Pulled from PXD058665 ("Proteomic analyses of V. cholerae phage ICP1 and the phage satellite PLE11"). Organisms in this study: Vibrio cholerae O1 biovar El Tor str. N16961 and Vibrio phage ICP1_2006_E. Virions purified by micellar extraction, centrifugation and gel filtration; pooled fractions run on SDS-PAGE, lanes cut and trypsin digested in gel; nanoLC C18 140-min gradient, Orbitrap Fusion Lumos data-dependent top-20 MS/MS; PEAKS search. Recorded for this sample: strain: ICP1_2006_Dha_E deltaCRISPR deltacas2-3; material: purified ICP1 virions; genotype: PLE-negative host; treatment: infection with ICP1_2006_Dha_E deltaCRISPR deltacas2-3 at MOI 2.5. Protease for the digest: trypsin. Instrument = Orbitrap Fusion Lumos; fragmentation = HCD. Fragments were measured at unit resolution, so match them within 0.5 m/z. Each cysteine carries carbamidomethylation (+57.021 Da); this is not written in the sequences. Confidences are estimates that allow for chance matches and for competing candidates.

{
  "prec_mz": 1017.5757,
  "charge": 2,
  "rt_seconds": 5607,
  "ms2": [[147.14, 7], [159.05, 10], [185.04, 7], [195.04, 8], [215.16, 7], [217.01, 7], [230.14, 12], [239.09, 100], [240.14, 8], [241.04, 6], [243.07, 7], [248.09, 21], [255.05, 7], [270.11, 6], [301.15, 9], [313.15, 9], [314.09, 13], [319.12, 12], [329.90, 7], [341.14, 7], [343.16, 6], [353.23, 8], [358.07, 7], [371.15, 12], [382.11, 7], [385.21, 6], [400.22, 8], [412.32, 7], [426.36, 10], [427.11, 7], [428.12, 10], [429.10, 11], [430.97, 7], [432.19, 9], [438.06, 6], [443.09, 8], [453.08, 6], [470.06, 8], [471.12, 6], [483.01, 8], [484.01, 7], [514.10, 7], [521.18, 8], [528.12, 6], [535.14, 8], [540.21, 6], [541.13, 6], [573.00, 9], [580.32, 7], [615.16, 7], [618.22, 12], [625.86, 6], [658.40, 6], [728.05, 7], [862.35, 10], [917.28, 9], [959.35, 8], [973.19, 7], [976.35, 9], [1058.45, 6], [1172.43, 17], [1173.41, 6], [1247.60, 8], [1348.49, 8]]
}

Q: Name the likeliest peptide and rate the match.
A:
1. KTGAINTTTAVNPFSVLATK: 99%

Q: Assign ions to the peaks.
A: 248.09 y2, 1172.43 b12, 319.12 y3, 230.14 b2, 618.22 y6, 862.35 y8, 976.35 y9, 432.19 y4, 1348.49 y13, 443.09 a5, 959.35 b10, 1247.60 y12, 514.10 y5-NH3, 358.07 b4, 147.14 y1, 341.14 b4-NH3, 270.11 b3-NH3, 1173.41 b12 isotope, 453.08 b5-H2O, 658.40 a7

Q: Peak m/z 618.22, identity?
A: The ion y6 accounts for m/z 618.22: the last 6 residues (SVLATK), charge 1+.

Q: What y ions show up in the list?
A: y1, y2, y3, y4, y6, y8, y9, y12 and y13.

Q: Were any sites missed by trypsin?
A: 1 in total, after K1.